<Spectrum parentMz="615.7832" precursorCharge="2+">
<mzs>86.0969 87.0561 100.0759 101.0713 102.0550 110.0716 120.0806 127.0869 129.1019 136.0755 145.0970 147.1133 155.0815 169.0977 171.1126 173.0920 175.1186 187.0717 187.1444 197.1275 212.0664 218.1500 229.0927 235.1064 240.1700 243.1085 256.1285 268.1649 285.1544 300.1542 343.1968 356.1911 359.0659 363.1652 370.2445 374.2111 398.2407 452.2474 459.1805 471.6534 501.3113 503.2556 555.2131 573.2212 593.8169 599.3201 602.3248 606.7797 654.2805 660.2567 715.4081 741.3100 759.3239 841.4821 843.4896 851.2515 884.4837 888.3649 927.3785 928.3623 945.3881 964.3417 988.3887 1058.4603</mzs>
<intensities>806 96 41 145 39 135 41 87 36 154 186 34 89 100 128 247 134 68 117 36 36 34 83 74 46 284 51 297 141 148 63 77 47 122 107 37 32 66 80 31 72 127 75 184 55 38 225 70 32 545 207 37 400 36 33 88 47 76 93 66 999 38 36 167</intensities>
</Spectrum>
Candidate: ATLGEVSNSEHS (almost certain)
Mods: none; Molecular formula: C49H79N15O22; Theoretical neutral mass: 1229.5524 Da; Precursor error: -0.5 ppm; Backbone bonds with an ion: 8 of 11; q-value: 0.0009; Source protein: Large ribosomal subunit protein uL2 (rplB, Q9HWD8); Protein positions: 190-201; Organism: Pseudomonas aeruginosa; Cleavage: one end was not made by the enzyme; Residues the ladder does not order: A1-T2, S9-E10, H11-S12
Assigned peaks: immonium L/I at 86.10 | immonium N at 87.06 | immonium E at 102.06 | immonium H at 110.07 | a2 at 145.10 | b2-H2O at 155.08 | internal-LG at 171.11 | b2 at 173.09 | internal-GE at 187.07 | y2 at 243.11 | b3-H2O at 268.16 | internal-LGE at 300.15 | b4 at 343.20 | y4 at 459.18 | y5-H2O at 555.21 | y5 at 573.22 | precursor-H2O^2 at 606.78 | y6 at 660.26 | y7-H2O at 741.31 | y7 at 759.32 | y8 at 888.36 | y9-H2O at 927.38 | y9-NH3 at 928.36 | y9 at 945.39 | y10 at 1058.46

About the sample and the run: Biological source: Pseudomonas aeruginosa BWHPSA046. Sample details: strain: PAO1; material: total cell lysate; extract: streptavidin enrichment of desthiobiotin-clicked proteins. Protein cleavage by trypsin. The mass spectrometer used for acquisition was Q Exactive Plus. Peaks come from MaxQuant's processed lists, in which most multiply charged fragments are given as 1+.